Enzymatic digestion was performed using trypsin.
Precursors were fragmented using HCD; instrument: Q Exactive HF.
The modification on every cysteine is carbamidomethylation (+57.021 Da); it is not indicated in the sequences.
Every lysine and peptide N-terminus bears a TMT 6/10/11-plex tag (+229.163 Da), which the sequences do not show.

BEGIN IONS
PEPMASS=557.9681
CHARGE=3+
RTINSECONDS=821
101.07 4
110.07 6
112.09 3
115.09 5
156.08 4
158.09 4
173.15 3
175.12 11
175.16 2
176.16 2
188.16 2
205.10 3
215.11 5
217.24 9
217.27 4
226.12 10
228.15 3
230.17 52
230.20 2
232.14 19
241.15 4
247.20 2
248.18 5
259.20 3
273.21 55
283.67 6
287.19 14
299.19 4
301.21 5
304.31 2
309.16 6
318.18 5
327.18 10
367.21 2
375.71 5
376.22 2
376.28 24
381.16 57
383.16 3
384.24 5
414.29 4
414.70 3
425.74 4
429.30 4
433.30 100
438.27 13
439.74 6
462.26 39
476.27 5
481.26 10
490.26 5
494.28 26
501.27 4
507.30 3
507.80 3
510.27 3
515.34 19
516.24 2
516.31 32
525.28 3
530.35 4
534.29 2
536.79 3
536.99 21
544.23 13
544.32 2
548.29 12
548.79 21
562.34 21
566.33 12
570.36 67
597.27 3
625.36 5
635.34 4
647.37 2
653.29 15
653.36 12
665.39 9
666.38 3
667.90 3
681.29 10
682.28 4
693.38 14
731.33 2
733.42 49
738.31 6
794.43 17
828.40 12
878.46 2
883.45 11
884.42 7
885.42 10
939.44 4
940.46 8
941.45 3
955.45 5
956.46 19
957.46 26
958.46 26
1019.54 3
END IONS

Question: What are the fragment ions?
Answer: 376.28 is y1 +K | 433.30 is y2 +G | 562.34 is y3 +E | 693.38 is y4 +M | 794.43 is y5 +T | 1019.54 is y7 +PQ | 510.27 is y7++ | 301.21 is b1 +A | 438.27 is b2 +H | 566.33 is b3 +Q | 283.67 is b3++ | 653.36 is b4 +S | 327.18 is b4++ | 375.71 is b5++ +P | 878.46 is b6 +Q | 439.74 is b6++ | 490.26 is b7++ +T | 501.27 is y7-H2O++ | 635.34 is b4-H2O | 318.18 is b4-H2O++ | 481.26 is b7-H2O++ | 273.21 is a1 | 625.36 is a4 | 101.07 is imm. Q | 110.07 is imm. H | 230.17 is whole tag

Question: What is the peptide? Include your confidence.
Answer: AHQSPQTMEGK
Chance of being right: 0.99
Alternative assignments: -

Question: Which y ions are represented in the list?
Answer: y1, y2, y3, y4, y5 and y7.

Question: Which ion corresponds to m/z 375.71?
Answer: Ion b5++ is the peak at m/z 375.71: the first 5 residues (AHQSP), charge 2+.

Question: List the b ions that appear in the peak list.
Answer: b1, b2, b3, b4, b5, b6 and b7.

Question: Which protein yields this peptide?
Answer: Protein phosphatase 6, regulatory subunit 1 (Ppp6r1, A0ABK0LTU6), residues 842 to 852.